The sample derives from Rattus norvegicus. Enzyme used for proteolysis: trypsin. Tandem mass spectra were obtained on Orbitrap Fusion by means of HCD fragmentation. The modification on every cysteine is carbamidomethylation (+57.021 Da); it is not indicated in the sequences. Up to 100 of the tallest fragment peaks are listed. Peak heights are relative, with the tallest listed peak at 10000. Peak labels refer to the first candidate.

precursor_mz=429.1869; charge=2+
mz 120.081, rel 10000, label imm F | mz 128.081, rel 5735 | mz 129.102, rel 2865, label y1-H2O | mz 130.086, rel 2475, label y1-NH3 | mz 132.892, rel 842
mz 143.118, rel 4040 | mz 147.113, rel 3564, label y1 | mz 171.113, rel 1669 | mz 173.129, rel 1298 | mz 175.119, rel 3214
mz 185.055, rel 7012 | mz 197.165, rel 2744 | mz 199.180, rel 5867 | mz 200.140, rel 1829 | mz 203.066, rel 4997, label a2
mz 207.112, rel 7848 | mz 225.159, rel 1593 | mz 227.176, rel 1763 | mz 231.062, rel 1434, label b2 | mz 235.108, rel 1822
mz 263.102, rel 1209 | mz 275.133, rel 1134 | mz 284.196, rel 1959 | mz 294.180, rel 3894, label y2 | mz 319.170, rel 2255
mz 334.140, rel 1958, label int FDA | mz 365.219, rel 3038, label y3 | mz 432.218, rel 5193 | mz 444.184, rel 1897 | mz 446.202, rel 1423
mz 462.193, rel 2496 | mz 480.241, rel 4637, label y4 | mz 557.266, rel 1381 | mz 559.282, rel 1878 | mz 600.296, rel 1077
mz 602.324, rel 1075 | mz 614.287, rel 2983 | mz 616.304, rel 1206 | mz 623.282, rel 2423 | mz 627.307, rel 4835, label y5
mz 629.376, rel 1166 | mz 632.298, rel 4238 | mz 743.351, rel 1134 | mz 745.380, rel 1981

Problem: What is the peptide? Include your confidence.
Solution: DDFDAFK
Confidence in the match: very high, 99%
Could also be: none in contention

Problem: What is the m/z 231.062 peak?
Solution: The peak at m/z 231.062 is assigned to b2, which represents the first 2 residues (DD), charge 1+.

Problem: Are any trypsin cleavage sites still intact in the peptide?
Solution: No site was missed.

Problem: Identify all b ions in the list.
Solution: b2.